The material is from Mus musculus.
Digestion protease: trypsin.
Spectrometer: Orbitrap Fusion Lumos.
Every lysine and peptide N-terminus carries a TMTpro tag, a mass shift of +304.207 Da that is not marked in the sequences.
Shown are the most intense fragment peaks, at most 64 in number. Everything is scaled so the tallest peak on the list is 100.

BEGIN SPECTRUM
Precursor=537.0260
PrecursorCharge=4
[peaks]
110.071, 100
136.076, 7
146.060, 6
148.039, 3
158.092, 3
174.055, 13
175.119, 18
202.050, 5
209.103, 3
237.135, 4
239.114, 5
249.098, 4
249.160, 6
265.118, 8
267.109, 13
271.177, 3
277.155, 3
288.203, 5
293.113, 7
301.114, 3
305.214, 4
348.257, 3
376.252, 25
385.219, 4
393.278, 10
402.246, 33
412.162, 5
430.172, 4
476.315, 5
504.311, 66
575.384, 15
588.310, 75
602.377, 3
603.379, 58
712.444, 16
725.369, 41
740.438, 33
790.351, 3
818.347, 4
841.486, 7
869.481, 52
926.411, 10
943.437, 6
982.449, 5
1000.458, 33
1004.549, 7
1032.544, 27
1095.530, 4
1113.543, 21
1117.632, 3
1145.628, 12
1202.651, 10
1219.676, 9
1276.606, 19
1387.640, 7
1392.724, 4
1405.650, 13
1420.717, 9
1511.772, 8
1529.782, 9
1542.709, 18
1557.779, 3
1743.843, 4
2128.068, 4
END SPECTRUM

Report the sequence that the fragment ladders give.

The precursor at m/z 537.0260 with charge 4+ has a neutral mass of 2144.075 Da.

We read the y series from the C-terminus, starting from water plus a proton (19.018):
y1 175.119: +156.101 = R
y2 288.203: +113.084 = L/I
y3 402.246: +114.043 = N
y ion 588.310: +186.064 = a gap consistent with W, or A + D, or E + G
y ion 725.369: +137.059 = H
y ion 943.437: +218.068 = a gap consistent with A + M(+15.99), or M + S
y ion 1000.458: +57.021 = G
y ion 1113.543: +113.085 = L/I
y ion 1276.606: +163.063 = Y
y ion 1405.650: +129.044 = E
y ion 1542.709: +137.059 = H
The whole peptide (MH+) lies 602.37 above the last y ion, matching a gap, left open

b-ion series, N-terminus onward, starting at 1.007 (a proton):
b1 376.252: +375.245 = A with the terminal +304.21
b2 504.311: +128.059 = Q
b3 603.379: +99.068 = V
b4 740.438: +137.059 = H
b5 869.481: +129.043 = E
b6 1032.544: +163.063 = Y
b7 1145.628: +113.084 = L/I
b8 1202.651: +57.023 = G
b ion 1420.717: +218.066 = a gap consistent with A + M(+15.99), or M + S
b ion 1557.779: +137.062 = H
b ion 1743.843: +186.064 = a gap consistent with W, or A + D, or E + G
The whole peptide (MH+ - H2O) lies 383.23 above the last b ion, matching a gap, left open

Reading, N- to C-terminus: AQVHEYLG<218.066>H<186.064>NLR (unresolved stretches are given as masses). Each L may be isoleucine.

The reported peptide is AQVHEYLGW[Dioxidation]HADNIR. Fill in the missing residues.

218.066: W[Dioxidation], 218.069 by calculation
186.064: AD, 186.064 by calculation
Total: 2144.072 Da calculated, 2144.075 Da from the precursor.

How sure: fairly high, 90%
Annotated peaks: 175.119 (y1+) | 288.203 (y2+) | 402.246 (y3+) | 588.310 (y5+) | 725.369 (y6+) | 943.437 (y7+) | 1000.458 (y8+) | 1113.543 (y9+) | 1276.606 (y10+) | 1405.650 (y11+) | 1542.709 (y12+) | 376.252 (b1+) | 504.311 (b2+) | 603.379 (b3+) | 740.438 (b4+) | 869.481 (b5+) | 1032.544 (b6+) | 1145.628 (b7+) | 1202.651 (b8+) | 1420.717 (b9+) | 1557.779 (b10+) | 1743.843 (b12+) | 158.092 (y1-NH3+) | 271.177 (y2-NH3+) | 385.219 (y3-NH3+) | 926.411 (y7-NH3+) | 982.449 (y8-H2O+) | 1095.530 (y9-H2O+) | 1387.640 (y11-H2O+) | 348.257 (a1+) | 476.315 (a2+) | 575.384 (a3+) | 712.444 (a4+) | 841.486 (a5+) | 1004.549 (a6+) | 1117.632 (a7+) | 1392.724 (a9+) | 1529.782 (a10+) | 209.103 (HA internal) | 237.135 (VH internal) | 239.114 (HE-CO internal) | 249.098 (HE-H2O internal) | 249.160 (YL-CO internal) | 265.118 (EY-CO internal) | 267.109 (HE internal) | 277.155 (YL internal) | 293.113 (EY internal) | 301.114 (ADN internal) | 412.162 (HEY-H2O internal) | 430.172 (HEY internal) | 110.071 (Imm-H) | 136.076 (Imm-Y) | 305.214 (tag ion)